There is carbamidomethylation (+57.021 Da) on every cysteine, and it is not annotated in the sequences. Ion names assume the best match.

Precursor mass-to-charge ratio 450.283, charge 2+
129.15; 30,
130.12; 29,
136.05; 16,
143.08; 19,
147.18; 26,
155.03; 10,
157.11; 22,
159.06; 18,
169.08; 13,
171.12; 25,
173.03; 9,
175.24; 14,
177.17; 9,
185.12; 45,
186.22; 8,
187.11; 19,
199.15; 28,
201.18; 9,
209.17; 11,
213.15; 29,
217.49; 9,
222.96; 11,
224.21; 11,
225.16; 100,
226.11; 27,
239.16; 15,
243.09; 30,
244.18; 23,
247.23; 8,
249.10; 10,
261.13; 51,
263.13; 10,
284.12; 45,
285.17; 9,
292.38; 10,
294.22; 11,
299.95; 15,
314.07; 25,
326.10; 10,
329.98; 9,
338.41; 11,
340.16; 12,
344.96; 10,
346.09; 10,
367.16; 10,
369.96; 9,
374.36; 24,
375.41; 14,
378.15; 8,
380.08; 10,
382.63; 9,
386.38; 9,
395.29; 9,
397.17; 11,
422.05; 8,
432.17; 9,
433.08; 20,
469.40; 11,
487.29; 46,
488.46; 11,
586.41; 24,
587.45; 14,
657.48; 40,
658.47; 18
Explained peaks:
147.18,y1
261.13,y2
374.36,y3
487.29,y4
586.41,y5
657.48,y6
243.09,b2
129.15,y1-H2O
225.16,b2-H2O
395.29,b4-H2O
488.46,y4 isotope
658.47,y6 isotope
Candidates, best first: {"(+42.01)-SLAVLLNK": "99%"}
Molecular formula: C41H74N10O12 | Calculated mass: 898.5488 Da | Matched intensity: 34% | Bond coverage: 6 of 7 | Measured neutral mass: 898.551 Da | Residues whose order the peaks leave open: S1-L2

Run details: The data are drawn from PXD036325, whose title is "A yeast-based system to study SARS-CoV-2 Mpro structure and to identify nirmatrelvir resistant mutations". Species in the dataset: Saccharomyces cerevisiae and Caenorhabditis elegans. The study builds a yeast system in which growth reports SARS-CoV-2 main protease (Mpro) activity and uses it to find nirmatrelvir-resistant Mpro mutants. The proteomics part compares whole-cell proteomes of yeast expressing active Mpro against yeast expressing the catalytically inactive C145A mutant, with three independent cultures each. Recorded for this sample: strain: BY4741 pdr5 deletion; material: whole-cell lysate; medium: SC-Ura with 2% galactose; time: 6 h galactose induction. The data come from Orbitrap Fusion Lumos. Fragment tolerance: 0.5 m/z.